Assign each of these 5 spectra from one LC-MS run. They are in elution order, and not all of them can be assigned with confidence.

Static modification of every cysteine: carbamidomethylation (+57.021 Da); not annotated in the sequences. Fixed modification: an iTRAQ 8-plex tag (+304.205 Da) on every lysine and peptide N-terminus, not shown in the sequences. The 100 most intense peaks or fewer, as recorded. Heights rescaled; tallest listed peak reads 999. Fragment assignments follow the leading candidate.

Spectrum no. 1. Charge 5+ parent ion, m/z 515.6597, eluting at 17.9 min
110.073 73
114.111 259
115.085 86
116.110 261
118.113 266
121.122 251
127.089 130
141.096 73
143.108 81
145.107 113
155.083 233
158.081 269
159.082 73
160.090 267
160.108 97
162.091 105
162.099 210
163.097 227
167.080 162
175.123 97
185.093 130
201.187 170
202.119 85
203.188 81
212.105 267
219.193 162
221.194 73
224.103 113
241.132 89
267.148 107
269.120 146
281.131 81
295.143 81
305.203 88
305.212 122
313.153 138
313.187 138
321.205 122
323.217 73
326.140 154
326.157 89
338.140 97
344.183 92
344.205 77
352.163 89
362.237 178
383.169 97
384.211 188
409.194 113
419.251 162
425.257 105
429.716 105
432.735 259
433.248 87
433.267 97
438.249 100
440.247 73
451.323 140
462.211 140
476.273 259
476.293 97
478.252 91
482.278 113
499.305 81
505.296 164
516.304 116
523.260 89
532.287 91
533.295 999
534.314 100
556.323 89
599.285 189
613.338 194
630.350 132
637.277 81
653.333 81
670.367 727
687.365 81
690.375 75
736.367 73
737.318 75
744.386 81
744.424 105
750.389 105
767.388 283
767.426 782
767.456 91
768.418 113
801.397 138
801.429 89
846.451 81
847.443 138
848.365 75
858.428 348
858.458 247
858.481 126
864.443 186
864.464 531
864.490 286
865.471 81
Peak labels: 114.111 = tag reporter, 116.110 = tag reporter, 118.113 = tag reporter, 121.122 = tag reporter, 305.212 = intact tag, 362.237 = b1, 384.211 = y9^2, 419.251 = b2, 425.257 = y4-17, 432.735 = y10^2, 476.273 = b3, 482.278 = y5-17, 499.305 = y5, 533.295 = b4, 556.323 = y6, 613.338 = y7, 630.350 = b5, 653.333 = y8-17, 670.367 = y8, 687.365 = b6, 744.386 = b7, 750.389 = y9-17, 767.426 = y9, 801.397 = y20-18^2, 801.429 = b8, 847.443 = y10-17, 858.428 = b9, 864.464 = y10, 865.471 = y10 13C
Rank 1: GGGGPGGGGPGGGSAGGPSQPPGGGGPGIR
Confidence: 99%
PTMs: only the fixed ones | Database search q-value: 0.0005 | Taxon: Felis catus | Neutral mass: 2573.262 Da | Order not shown by the fragments: P10-Q20, G26-R30

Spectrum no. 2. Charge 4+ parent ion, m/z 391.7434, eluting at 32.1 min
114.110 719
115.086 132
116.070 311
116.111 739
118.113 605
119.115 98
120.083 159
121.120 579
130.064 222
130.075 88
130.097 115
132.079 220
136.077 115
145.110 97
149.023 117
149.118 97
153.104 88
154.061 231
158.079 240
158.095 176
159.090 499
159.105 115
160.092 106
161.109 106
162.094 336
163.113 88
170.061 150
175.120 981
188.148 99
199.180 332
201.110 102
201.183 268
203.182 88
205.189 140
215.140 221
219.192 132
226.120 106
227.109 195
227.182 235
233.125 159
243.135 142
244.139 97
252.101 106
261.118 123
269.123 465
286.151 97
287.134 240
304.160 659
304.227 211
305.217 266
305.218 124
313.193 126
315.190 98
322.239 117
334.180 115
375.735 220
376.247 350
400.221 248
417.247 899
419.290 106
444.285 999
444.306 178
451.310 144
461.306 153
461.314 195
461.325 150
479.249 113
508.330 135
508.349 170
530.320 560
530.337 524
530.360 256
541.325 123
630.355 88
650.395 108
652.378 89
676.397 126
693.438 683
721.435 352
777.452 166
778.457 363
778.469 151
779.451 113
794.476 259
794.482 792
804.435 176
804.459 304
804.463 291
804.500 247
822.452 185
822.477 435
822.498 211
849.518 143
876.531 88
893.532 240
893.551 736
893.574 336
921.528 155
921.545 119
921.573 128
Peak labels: 114.110 = tag reporter, 116.111 = tag reporter, 118.113 = tag reporter, 119.115 = tag reporter, 121.120 = tag reporter, 136.077 = immonium Y, 158.095 = y1-17, 175.120 = y1, 286.151 = y2-18, 287.134 = y2-17, 304.160 = y2, 400.221 = y3-17, 417.247 = y3, 461.314 = b1, 530.337 = y4, 693.438 = a3, 721.435 = b3, 794.482 = a4, 804.463 = b4-18, 822.477 = b4, 893.551 = a5, 921.545 = b5
Rank 1: RPYTVILIER
Confidence: 99%
PTMs: only the fixed ones | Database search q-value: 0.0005 | Taxon: Felis catus | Neutral mass: 1562.944 Da | Order not shown by the fragments: P2-Y3

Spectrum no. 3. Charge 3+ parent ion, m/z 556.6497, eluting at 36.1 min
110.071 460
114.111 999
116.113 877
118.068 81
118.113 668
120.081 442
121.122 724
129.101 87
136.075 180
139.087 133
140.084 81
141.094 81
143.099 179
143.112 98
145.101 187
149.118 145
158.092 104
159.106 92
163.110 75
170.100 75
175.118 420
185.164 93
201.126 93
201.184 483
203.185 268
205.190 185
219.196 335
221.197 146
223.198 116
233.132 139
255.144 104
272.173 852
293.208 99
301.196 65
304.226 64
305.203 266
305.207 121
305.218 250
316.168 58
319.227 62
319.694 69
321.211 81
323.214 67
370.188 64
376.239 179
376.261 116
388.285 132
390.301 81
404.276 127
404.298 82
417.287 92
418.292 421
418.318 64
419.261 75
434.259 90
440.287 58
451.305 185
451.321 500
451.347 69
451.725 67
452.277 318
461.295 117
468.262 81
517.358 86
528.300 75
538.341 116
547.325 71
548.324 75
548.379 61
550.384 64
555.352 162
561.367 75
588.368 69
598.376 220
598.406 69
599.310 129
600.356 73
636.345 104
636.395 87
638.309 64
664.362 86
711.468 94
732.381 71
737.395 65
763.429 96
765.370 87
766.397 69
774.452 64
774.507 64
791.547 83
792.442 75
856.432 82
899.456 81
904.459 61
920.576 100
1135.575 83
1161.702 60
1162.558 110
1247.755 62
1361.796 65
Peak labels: 110.071 = immonium H, 114.111 = tag reporter, 116.113 = tag reporter, 118.113 = tag reporter, 121.122 = tag reporter, 158.092 = y1-17, 175.118 = y1, 255.144 = y2-17, 272.173 = y2, 319.694 = b3-18^2, 376.239 = b4-18^2, 390.301 = a1, 418.292 = b1, 528.300 = b7^2, 899.456 = y8
Rank 1: LHTLGDNLLDPR
Confidence: 90%
PTMs: only the fixed ones | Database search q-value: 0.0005 | Taxon: Felis catus | Neutral mass: 1666.927 Da | Order not shown by the fragments: H2-L4, G5-N7, L8-D10

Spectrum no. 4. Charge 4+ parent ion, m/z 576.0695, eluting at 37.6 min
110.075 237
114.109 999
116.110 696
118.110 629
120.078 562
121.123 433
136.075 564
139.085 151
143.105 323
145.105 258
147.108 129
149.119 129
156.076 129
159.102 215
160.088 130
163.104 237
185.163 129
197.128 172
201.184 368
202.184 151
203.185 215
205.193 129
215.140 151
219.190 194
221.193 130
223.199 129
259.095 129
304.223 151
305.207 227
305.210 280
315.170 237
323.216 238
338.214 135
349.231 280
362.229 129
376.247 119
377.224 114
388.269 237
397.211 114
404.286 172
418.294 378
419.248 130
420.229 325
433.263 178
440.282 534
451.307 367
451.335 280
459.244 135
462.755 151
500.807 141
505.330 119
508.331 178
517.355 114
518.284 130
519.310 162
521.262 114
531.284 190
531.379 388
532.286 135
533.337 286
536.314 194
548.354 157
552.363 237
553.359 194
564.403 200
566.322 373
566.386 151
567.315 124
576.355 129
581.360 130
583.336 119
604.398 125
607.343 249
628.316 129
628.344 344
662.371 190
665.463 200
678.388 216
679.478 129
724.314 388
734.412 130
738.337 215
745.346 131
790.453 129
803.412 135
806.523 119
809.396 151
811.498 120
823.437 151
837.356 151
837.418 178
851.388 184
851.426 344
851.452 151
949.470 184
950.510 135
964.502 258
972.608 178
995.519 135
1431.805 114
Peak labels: 114.109 = tag reporter, 116.110 = tag reporter, 118.110 = tag reporter, 418.294 = b1, 440.282 = y5^2, 531.379 = b2, 564.403 = y2, 662.371 = y9^2
Rank 1: LINEM(ox)GGMQQVTDLK
Confidence: 60%
Runners-up: LINEMGGM(ox)QQVTDLK - 25%
Positional isomers that this scan does not fully resolve.
Taxon: Felis catus | Neutral mass: 2300.249 Da

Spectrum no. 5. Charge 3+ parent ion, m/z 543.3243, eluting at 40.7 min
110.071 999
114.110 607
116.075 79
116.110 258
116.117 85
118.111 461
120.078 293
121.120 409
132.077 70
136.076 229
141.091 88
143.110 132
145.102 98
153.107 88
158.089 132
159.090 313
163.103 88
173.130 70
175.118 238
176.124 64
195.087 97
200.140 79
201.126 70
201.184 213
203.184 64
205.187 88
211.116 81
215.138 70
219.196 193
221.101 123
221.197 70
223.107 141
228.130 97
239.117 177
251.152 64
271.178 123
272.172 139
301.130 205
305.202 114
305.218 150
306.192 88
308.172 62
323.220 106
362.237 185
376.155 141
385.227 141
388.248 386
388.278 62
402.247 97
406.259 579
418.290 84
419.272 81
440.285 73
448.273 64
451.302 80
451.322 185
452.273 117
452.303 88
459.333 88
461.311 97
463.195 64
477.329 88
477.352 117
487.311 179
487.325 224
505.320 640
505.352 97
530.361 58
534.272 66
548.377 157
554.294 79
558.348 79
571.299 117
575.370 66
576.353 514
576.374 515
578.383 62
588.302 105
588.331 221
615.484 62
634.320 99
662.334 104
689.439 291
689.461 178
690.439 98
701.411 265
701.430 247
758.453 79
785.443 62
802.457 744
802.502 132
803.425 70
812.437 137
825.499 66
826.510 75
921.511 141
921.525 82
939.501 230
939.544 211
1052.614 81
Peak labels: 110.071 = immonium H, 114.110 = tag reporter, 116.110 = tag reporter, 116.117 = tag reporter, 118.111 = tag reporter, 121.120 = tag reporter, 159.090 = immonium W, 175.118 = y1, 176.124 = y1 13C, 215.138 = int(TL), 251.152 = int(IH), 271.178 = y2-17, 301.130 = int(WN), 385.227 = y3-17, 402.247 = y3, 406.259 = b1, 477.329 = a2, 487.325 = b2-18, 505.320 = b2, 548.377 = a3, 558.348 = b3-18, 571.299 = y4-17, 576.374 = b3, 588.331 = y4, 689.439 = b4, 690.439 = b4 13C, 701.411 = y5, 785.443 = y6-17, 802.457 = y6, 826.510 = b5, 921.511 = y7-18, 939.501 = y7, 1052.614 = y8
Rank 1: TVAIHTLWNIR
Confidence: 99%
PTMs: only the fixed ones | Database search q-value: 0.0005 | Taxon: Felis catus | Neutral mass: 1626.951 Da | Order not shown by the fragments: N9-I10

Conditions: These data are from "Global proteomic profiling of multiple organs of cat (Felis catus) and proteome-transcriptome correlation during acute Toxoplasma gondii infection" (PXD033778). Source organism: Felis catus. Sample details: time: 7 days post-infection. The sample was digested using trypsin. MS instrument: TripleTOF 5600.